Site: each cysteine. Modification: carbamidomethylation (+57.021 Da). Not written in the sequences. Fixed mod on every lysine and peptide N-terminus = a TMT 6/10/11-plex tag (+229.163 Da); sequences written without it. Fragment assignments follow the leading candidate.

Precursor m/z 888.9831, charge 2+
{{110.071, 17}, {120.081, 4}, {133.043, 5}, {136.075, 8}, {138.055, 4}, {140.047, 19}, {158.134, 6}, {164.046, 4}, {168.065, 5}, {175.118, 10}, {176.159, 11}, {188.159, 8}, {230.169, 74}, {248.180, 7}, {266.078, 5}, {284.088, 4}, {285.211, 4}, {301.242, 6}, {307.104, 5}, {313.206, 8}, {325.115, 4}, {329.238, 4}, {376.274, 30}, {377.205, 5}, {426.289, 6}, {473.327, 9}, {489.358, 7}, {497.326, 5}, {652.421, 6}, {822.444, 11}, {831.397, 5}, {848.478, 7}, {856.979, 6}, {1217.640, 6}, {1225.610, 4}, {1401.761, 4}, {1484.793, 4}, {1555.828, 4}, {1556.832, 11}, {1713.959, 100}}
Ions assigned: 136.075 (imm. Y), 230.169 (intact tag), 376.274 (y1), 377.205 (b1), 426.289 (b2-CH4SO), 489.358 (y2), 497.326 (b3-CH4SO), 652.421 (y3)
Peptide call: M[Oxidation]LAGSTW[Trp->Kynurenin]EYLK (confidence 0.35); something else (confidence 0.65)

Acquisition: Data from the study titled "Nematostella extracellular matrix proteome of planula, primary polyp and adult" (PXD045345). The biological source of the sample is Nematostella vectensis. Sample conditions: material: decellularized mesoglea (extracellular matrix). The proteins had been digested by trypsin. The experiment used Q Exactive as its mass spectrometer.